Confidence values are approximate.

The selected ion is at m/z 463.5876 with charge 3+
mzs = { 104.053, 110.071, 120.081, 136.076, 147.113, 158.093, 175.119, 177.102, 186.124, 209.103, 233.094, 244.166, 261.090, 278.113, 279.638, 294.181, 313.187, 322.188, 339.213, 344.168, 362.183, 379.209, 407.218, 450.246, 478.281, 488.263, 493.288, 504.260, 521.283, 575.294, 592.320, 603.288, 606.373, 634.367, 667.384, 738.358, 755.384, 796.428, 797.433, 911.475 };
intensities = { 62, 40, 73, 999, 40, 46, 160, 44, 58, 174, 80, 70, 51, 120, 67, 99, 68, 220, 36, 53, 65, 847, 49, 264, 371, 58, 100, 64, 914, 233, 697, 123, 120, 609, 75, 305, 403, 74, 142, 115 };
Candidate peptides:
1. AHLQALYNVGFR (0.99)
PTMs: none
Molecular formula: C64H97N19O16
Explained intensity: 87%
Cleavages seen: 9 of 11
Observed mass: 1387.741 Da
Order taken from the database: A1-H2, G10-F11
Fragment assignments: 110.071 -> Imm-H; 120.081 -> Imm-F; 136.076 -> Imm-Y; 158.093 -> y1-NH3; 175.119 -> y1; 209.103 -> b2; 278.113 -> int. YN; 313.187 -> int. LQA; 322.188 -> b3; 362.183 -> y3-NH3; 379.209 -> y3; 450.246 -> b4; 478.281 -> y4; 493.288 -> a5; 504.260 -> b5-NH3; 521.283 -> b5; 575.294 -> y5-NH3; 592.320 -> y5; 606.373 -> a6; 634.367 -> b6; 738.358 -> y6-NH3; 755.384 -> y6; 797.433 -> b7; 911.475 -> b8

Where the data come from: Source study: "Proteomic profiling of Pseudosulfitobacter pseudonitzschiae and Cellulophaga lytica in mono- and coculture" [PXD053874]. Organisms in this study: Cellulophaga lytica and Pseudosulfitobacter pseudonitzschiae. The sample: material: cells from agar colonies; medium: RMAR agar (1.2% agar). The digest was prepared with trypsin. Mass spectrometer Orbitrap Exploris 480, fragmentation HCD.